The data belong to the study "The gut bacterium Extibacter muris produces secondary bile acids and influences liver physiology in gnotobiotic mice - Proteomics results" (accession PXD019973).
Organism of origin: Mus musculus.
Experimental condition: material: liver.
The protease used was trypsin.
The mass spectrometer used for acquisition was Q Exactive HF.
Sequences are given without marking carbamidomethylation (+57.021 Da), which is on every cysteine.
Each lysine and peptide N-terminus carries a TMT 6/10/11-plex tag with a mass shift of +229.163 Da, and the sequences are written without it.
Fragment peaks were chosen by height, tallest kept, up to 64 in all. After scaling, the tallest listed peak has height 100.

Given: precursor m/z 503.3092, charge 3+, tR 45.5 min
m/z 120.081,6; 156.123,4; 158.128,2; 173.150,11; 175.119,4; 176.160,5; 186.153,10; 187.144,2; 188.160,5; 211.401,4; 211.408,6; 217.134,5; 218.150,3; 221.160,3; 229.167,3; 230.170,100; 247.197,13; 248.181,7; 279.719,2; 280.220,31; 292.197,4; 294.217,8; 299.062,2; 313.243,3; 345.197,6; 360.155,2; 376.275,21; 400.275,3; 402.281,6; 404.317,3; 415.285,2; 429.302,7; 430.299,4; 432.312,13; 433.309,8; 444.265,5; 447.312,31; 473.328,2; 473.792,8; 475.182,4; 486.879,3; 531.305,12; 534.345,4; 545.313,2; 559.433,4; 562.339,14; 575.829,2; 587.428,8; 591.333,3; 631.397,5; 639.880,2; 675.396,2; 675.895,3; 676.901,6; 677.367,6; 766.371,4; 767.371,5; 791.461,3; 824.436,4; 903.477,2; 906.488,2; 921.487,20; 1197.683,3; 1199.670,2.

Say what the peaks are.
230.170 -> whole tag, 447.312 -> y2, 376.275 -> y1, 921.487 -> y6, 562.339 -> y3, 531.305 -> b5++, 294.217 -> b1++, 587.428 -> b1, 473.792 -> b4++, 429.302 -> y2-H2O, 677.367 -> y4, 120.081 -> immonium F, 559.433 -> a1, 824.436 -> y5, 475.182 -> int. PFDD, 360.155 -> int. PFD, 545.313 -> y3-NH3, 903.477 -> y6-H2O

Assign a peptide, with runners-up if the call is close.
KPFDDAK [very strong]

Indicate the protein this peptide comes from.
Glutathione S-transferase A3 (Gsta3, P30115), residues 205 to 211.

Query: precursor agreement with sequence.
The theoretical m/z is 503.3078, which gives an error of +2.9 ppm.

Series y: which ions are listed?
y1, y2, y3, y4, y5 and y6.

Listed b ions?
b1, b4 and b5.